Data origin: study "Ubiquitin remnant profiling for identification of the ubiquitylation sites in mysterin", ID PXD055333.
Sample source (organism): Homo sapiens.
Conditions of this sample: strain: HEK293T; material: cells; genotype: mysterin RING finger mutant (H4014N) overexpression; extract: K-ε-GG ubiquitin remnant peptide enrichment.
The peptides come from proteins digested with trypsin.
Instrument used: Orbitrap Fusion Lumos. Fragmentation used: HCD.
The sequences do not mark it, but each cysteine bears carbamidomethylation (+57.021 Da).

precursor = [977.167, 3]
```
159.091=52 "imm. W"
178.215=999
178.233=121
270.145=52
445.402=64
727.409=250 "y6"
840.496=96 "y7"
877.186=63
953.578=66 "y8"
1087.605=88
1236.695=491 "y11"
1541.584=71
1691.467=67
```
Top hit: GSWACSIFDLK[GG]NSLPDALLPNLLDR [uncertain, 60%]
Neutral mass: 2928.479 Da